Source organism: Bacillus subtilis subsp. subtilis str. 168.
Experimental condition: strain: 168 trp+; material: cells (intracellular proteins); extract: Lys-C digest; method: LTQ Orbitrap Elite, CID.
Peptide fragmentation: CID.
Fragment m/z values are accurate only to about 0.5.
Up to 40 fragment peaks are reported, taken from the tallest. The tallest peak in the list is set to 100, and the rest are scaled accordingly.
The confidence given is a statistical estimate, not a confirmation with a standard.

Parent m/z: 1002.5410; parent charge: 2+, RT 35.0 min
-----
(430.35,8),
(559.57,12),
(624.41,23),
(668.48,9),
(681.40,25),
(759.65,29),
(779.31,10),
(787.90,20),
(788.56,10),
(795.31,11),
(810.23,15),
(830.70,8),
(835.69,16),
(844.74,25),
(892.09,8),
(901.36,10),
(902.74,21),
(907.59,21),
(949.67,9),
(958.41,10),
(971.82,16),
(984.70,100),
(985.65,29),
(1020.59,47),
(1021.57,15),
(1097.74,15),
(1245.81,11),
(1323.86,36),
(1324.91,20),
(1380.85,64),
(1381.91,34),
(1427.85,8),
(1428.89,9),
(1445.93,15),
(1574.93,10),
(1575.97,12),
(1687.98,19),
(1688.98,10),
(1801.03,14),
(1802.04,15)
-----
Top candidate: VTGQTHGPELPQSIELIGK (confidence 0.99)
Chemical formula: C88H146N24O29
Share of listed intensity explained: 85%
Source protein: Glutamate--tRNA ligase (gltX, P22250)
Protein positions: 455-473
Precursor neutral mass: 2003.067 Da
Residues whose order the peaks leave open: V1-T2, G3-Q4, T5-H6, P8-E9, P11-Q12, S13-I14, G18-K19
Identified fragments: y4 at 430.35 | y5 or b11 2+ at 559.57 | b6 at 624.41 | b7 at 681.40 | y7 or y14 2+ at 759.65 | y15 2+ at 810.23 | b16 2+ at 844.74 | b17-H2O 2+ at 892.09 | b17 2+ at 901.36 | y17 2+ at 902.74 | b9 at 907.59 | y9 at 984.70 | y9 isotope at 985.65 | b10 at 1020.59 | b10 isotope at 1021.57 | y10 at 1097.74 | b12 at 1245.81 | y12 at 1323.86 | y12 isotope at 1324.91 | y13 at 1380.85 | y13 isotope at 1381.91 | b14-H2O at 1427.85 | b14-NH3 at 1428.89 | b14 at 1445.93 | b15 at 1574.93 | b15 isotope at 1575.97 | b16 at 1687.98 | b16 isotope at 1688.98 | b17 at 1801.03 | b17 isotope at 1802.04